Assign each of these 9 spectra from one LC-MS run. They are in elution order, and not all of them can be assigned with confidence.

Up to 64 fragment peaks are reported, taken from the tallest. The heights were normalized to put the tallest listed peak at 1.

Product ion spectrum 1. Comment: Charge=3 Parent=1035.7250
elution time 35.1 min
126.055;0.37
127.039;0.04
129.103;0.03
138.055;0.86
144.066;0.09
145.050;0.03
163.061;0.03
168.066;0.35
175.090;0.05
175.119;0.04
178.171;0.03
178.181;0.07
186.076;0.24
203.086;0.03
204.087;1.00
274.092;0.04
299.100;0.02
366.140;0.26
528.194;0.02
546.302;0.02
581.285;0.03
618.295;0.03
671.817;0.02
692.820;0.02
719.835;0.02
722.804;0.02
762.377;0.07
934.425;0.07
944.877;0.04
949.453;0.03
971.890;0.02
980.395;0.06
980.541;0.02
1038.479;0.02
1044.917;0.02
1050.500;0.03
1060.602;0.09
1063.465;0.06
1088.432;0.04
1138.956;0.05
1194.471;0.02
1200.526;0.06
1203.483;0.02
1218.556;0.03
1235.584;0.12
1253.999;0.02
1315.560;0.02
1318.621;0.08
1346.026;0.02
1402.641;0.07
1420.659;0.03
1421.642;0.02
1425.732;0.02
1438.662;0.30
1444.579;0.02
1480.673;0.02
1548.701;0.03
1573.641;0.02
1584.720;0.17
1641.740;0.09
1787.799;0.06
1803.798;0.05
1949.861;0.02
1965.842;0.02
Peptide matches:
* MANDS[+79.9663]TETSEAGEEEEDHEGDSENKER - very likely
Modifications: phosphorylation on S5 | Cleavages seen: 17 of 26 | Observed mass: 3104.153 Da | Specificity: one end was not made by the enzyme | Order not fixed by the main ion series: M1-A2, N3-S5, G12-E14, G20-D21, S22-E23, N24-E26
Peak annotations:
ion	m/z
a2	175.090
y1	175.119
b2	203.086
y4	546.302
y12 2+	722.804
y6	762.377
y8	934.425
y16 2+	944.877
y17-NH3 2+	971.890
y17 2+	980.395
y18 2+	1044.917
y9	1063.465
y19 2+	1088.432
y20 2+	1138.956
y21-H2O 2+	1194.471
y10	1200.526
y21 2+	1203.483
y22 2+	1253.999
y11	1315.560
y24-H3PO4 2+	1346.026
y13	1573.641

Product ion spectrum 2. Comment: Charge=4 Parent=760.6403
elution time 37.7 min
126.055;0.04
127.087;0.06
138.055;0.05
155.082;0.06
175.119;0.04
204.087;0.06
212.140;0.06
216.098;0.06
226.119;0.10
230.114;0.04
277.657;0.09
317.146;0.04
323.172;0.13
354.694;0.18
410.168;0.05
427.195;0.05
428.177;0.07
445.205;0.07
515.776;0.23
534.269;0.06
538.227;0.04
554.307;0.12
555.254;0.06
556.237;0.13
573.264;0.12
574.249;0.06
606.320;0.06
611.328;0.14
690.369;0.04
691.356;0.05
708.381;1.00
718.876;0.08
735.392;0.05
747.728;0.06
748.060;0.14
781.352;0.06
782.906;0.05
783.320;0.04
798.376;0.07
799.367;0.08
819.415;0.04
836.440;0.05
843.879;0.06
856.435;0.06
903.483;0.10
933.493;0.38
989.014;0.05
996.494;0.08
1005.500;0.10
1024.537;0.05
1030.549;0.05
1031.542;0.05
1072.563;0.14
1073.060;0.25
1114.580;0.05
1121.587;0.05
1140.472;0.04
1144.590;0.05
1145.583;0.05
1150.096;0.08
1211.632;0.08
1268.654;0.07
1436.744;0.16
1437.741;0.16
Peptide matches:
* QTSQQPAGPPAQQRPPPQ[+0.9840]GGPPQPGPGPQR - toss-up
* QTSQQPAGPPAQ[+0.9840]QRPPPQGGPPQPGPGPQR - long shot
* QTSQQPAGPPAQQ[+0.9840]RPPPQGGPPQPGPGPQR - long shot
Observed mass: 3038.532 Da
Peak annotations, assuming the first:
ion	m/z
internal GP-CO	127.087
internal GP	155.082
y1	175.119
internal SQ	216.098
internal QP	226.119
b2	230.114
y5 2+	277.657
b3	317.146
internal PPQ	323.172
y7 2+	354.694
b4-H2O	427.195
b4-NH3	428.177
b4	445.205
y10 2+	515.776
internal PQPGPG	534.269
y5	554.307
b5-H2O	555.254
b5-NH3	556.237
b5	573.264
y6	611.328
y7-NH3	691.356
y7	708.381
y22 3+	748.060
b8-NH3	781.352
y16 2+	782.906
b8	798.376
y8-NH3	819.415
y8	836.440
y9	933.493
y19 2+	989.014
b20-H2O 2+	996.494
b20 2+	1005.500
y20 2+	1024.537
y10	1030.549
y21 2+	1073.060
y22 2+	1121.587
y12	1144.590
y12 isotope	1145.583
y23 2+	1150.096

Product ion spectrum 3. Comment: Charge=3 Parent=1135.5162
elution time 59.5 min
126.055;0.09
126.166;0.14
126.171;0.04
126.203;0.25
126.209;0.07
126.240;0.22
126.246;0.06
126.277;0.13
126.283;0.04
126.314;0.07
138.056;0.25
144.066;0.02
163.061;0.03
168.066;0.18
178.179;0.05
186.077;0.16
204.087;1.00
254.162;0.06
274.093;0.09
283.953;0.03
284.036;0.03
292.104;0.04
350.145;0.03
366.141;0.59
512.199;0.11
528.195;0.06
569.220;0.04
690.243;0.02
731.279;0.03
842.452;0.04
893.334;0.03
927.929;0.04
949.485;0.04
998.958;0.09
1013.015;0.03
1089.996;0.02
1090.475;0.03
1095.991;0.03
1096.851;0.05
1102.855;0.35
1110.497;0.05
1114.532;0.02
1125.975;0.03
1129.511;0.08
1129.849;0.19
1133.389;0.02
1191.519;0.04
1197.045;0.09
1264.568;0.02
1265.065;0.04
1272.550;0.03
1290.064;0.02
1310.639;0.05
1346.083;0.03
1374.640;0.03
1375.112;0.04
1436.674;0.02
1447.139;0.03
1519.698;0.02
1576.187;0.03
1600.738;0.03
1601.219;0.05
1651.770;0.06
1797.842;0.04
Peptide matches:
* RPAASSAAAASAAASS[+79.9663]PAGGGGEAQELLEHC[+57.0215]GVC[+57.0215]R - long shot
* RPAASSAAAASAAAS[+79.9663]SPAGGGGEAQELLEHC[+57.0215]GVC[+57.0215]R - long shot
Observed mass: 3403.527 Da
Peak annotations, assuming the first:
ion	m/z
b2	254.162
y19 2+	998.958
parent-H3PO4 3+	1102.855
y21 2+	1125.975
parent-H2O 3+	1129.511
parent-NH3 3+	1129.849
b16-H3PO4	1310.639
y33 2+	1576.187
y13	1600.738

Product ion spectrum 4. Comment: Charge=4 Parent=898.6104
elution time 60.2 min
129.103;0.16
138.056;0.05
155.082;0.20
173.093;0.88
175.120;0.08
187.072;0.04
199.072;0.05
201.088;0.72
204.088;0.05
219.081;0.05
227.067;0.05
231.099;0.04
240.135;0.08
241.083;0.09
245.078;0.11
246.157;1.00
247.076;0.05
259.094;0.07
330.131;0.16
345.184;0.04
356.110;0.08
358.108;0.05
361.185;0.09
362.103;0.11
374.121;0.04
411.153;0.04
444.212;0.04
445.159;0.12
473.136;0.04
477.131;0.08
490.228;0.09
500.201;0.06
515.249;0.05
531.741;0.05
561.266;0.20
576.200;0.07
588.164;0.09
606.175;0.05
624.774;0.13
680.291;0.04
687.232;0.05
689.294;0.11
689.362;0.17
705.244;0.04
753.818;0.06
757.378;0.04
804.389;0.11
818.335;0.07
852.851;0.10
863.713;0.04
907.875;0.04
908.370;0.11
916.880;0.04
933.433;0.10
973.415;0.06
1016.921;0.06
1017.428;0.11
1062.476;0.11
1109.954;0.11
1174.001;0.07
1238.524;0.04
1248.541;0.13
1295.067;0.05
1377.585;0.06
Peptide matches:
* AEEDMDDVLEKGEAEQS[+79.9663]EEEGEEEDKAEDAR - near certain
Modifications: phosphorylation on S17 | Cleavages seen: 17 of 30 | Observed mass: 3590.412 Da | Order not fixed by the main ion series: A1-E2, D6-S17, G21-E22
Peak annotations:
ion	m/z
a2	173.093
y1	175.120
internal GE	187.072
b2	201.088
internal DM-CO	219.081
internal ED-H2O	227.067
internal EE-CO	231.099
internal EE-H2O	241.083
internal ED	245.078
y2	246.157
internal DM	247.076
internal EE	259.094
b3	330.131
y6 2+	345.184
internal EED-H2O	356.110
y3	361.185
internal DMD	362.103
internal EED	374.121
internal EKGE	444.212
b4	445.159
internal DMDD	477.131
y4	490.228
y9 2+	531.741
y5	561.266
b5	576.200
y11 2+	624.774
y12-H2O 2+	680.291
y12 2+	689.294
y6	689.362
y13 2+	753.818
y7	804.389
y14 2+	818.335
y15-H3PO4 2+	852.851
y16-H3PO4 2+	916.880
y8	933.433
y18-H3PO4 2+	1016.921
y18-H3PO4 2+ isotope	1017.428
y9	1062.476
y20-H3PO4 2+	1109.954
y21-H3PO4 2+	1174.001
y22-H3PO4 2+	1238.524
y11	1248.541
y23-H3PO4 2+	1295.067
y12	1377.585

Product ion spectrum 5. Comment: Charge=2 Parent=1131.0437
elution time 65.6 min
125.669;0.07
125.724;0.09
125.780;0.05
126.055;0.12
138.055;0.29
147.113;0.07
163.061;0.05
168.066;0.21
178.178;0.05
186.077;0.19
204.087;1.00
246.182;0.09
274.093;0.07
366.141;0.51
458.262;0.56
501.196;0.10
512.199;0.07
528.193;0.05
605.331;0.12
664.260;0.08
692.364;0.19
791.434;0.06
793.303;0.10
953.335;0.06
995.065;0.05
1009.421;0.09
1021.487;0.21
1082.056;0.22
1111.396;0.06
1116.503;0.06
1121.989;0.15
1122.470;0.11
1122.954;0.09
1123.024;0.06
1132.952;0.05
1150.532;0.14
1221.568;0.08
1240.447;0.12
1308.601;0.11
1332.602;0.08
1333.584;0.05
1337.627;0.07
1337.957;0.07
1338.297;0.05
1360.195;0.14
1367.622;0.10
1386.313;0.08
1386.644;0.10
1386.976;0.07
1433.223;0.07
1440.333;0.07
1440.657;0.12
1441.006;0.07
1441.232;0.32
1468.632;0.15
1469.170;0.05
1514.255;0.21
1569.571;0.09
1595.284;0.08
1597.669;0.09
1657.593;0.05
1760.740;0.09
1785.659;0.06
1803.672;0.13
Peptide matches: no peptide assigned
Observed mass: 2260.073 Da

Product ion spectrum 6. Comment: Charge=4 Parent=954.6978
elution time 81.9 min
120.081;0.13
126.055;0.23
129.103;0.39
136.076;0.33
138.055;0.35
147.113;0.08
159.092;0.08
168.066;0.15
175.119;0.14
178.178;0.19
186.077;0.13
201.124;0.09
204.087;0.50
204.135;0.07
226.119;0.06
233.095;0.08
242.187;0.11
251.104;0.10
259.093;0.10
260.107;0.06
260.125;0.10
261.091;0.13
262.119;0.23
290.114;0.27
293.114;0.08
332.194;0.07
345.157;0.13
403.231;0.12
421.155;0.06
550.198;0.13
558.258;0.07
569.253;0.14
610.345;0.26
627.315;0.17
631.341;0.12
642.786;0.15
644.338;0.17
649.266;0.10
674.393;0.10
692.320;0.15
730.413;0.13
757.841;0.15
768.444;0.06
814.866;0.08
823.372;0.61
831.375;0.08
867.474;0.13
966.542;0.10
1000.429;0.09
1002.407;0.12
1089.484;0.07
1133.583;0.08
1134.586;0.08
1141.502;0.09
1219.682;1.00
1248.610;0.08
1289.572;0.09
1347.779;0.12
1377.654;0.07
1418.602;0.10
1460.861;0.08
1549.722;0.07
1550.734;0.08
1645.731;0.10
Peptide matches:
* GS[+79.9663]YMEVEDNRS[+79.9663]QVETEDLILKPGVVHVIDIDR - toss-up
* GS[+79.9663]YMEVEDNRSQVET[+79.9663]EDLILKPGVVHVIDIDR - long shot
Observed mass: 3814.762 Da
Peak annotations, assuming the first:
ion	m/z
immonium Y	136.076
y1	175.119
b3-H3PO4	290.114
y3	403.231
b4-H3PO4	421.155
b5-H3PO4	550.198
y11 2+	610.345
y5	631.341
b6-H3PO4	649.266
y12 2+	674.393
y6	730.413
y7	867.474
y8	966.542
y11	1219.682
y12	1347.779
y13	1460.861

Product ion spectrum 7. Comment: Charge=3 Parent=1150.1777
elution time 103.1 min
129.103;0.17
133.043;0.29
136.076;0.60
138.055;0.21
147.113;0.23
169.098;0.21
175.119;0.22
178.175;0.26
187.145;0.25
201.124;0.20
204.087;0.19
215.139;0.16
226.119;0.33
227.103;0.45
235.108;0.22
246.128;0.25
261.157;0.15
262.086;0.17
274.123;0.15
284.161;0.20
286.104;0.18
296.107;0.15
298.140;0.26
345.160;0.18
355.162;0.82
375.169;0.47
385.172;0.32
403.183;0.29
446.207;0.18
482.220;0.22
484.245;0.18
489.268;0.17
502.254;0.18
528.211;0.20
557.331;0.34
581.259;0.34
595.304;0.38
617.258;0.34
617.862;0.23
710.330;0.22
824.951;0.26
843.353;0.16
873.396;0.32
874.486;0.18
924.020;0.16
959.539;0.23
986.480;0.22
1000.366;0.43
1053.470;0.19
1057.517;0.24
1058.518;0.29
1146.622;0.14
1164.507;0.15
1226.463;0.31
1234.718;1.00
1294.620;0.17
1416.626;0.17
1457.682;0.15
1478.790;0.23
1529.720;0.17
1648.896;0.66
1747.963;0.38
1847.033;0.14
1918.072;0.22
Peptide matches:
* TIC[+57.0215]YPEYAGSNTYEEAAAYIQC[+57.0215]QFEDLNK - very likely
Modifications: carbamidomethylation on C3 and carbamidomethylation on C22 | Cleavages seen: 8 of 28 | Observed mass: 3447.511 Da | Specificity: one end was not made by the enzyme | Order not fixed by the main ion series: T1-I2, Y4-A18, I20-Q21, C22-E25, D26-L27
Peak annotations:
ion	m/z
y1-H2O	129.103
immonium C(cam)	133.043
immonium Y	136.076
y1	147.113
a2	187.145
b2	215.139
y2	261.157
b3	375.169
y4	489.268
y8	1053.470
y9-NH3	1164.507
y10	1294.620
y11	1457.682

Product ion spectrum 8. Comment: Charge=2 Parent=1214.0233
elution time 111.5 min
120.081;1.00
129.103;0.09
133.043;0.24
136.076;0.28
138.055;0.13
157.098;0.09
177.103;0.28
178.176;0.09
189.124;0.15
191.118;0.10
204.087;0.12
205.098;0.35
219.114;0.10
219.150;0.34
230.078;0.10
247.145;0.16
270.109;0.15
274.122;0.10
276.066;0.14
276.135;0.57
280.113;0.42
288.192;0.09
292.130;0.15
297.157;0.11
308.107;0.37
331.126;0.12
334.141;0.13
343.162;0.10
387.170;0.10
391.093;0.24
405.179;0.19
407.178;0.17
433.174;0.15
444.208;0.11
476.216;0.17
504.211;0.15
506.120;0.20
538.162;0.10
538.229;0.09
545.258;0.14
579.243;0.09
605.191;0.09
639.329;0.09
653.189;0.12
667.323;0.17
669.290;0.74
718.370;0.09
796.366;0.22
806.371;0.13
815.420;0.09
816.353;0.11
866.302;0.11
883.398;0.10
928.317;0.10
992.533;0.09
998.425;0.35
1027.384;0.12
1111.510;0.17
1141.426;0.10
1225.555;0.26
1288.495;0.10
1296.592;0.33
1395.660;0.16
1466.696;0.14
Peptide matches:
* GFAFDC[+57.0215]DDVNFTTDNLC[+57.0215]FVGL - very likely
Modifications: carbamidomethylation on C6 and carbamidomethylation on C17 | Cleavages seen: 9 of 20 | Observed mass: 2426.032 Da | Specificity: one end was not made by the enzyme | Order not fixed by the main ion series: G1-F2, F4-D5, C6-D8, T12-F18, G20-L21
Peak annotations:
ion	m/z
immonium F	120.081
immonium C(cam)	133.043
a2	177.103
y2	189.124
b2	205.098
b3	276.135
y3	288.192
internal TDN	331.126
internal AFD	334.141
internal DNL	343.162
internal DC[+57.0215]D	391.093
internal C[+57.0215]FV	407.178
internal TDNL	444.208
internal DVNF	476.216
internal DC[+57.0215]DD	506.120
internal FDC[+57.0215]D	538.162
b5	538.229
b8	928.317
b9	1027.384
b10	1141.426
b11	1288.495

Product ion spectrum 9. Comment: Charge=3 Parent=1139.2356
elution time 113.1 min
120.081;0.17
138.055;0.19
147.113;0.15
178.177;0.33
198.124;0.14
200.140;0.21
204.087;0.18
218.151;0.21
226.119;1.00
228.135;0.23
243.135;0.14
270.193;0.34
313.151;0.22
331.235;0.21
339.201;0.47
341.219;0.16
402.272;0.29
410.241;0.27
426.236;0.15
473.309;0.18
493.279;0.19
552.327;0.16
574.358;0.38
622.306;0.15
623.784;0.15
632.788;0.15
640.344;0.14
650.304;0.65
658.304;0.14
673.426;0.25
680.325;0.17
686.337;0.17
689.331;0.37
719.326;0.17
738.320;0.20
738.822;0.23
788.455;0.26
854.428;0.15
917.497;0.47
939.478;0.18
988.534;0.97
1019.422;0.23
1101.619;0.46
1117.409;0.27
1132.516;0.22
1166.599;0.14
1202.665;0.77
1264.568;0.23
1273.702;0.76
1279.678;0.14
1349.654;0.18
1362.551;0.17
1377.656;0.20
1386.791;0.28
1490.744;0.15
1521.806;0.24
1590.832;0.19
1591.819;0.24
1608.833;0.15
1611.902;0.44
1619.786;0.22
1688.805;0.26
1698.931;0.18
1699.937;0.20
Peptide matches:
* RLS[+79.9663]NVS[+79.9663]SSGSINLLESPQLATLAEDVTAALAK - toss-up
* RLS[+79.9663]NVSSS[+79.9663]GSINLLESPQLATLAEDVTAALAK - long shot
* RLS[+79.9663]NVSS[+79.9663]SGSINLLESPQLATLAEDVTAALAK - long shot
* RLS[+79.9663]NVSSSGS[+79.9663]INLLESPQLATLAEDVTAALAK - long shot
Observed mass: 3414.685 Da
Peak annotations, assuming the first:
ion	m/z
y1	147.113
internal PQ-CO	198.124
y2-H2O	200.140
y2	218.151
internal PQ	226.119
internal IN	228.135
internal LE	243.135
b2	270.193
internal SPQ	313.151
y3	331.235
internal PQL	339.201
internal INL	341.219
y4	402.272
internal PQLA	410.241
internal SPQL	426.236
y5	473.309
b5-H3PO4	552.327
y6	574.358
a5	622.306
b12-H3PO4 2+	632.788
b5	650.304
y7	673.426
b13-H3PO4 2+	689.331
b6-H3PO4	719.326
b13 2+	738.320
b13 2+ isotope	738.822
y8	788.455
y9	917.497
y10	988.534
y11	1101.619
b10-H2O	1117.409
y12	1202.665
b12-H3PO4	1264.568
y13	1273.702
b12	1362.551
b13-H3PO4	1377.656
y14	1386.791
b14-H3PO4	1490.744
y16	1611.902
b15-H3PO4	1619.786
y17	1698.931
y17 isotope	1699.937

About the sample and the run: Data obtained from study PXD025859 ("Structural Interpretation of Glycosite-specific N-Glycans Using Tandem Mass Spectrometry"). The study develops StrucGP, an algorithm for interpreting site-specific N-glycan structures on intact glycopeptides from tandem mass spectra. Intact glycopeptides from mouse brain, Drosophila cells and a mixture of four standard glycoproteins were analysed, using different combinations of desalting and enrichment columns and exoglycosidase digestions (sialidase, fucosidase, hexosaminidase, galactosidase) to validate the structure assignments. Sample details: organism: Mus musculus; material: brain; treatment: untreated; extract: MAX glycopeptide enrichment. Proteins were subjected to digestion with trypsin. Acquisition details: instrument Orbitrap Fusion Lumos, fragmentation HCD.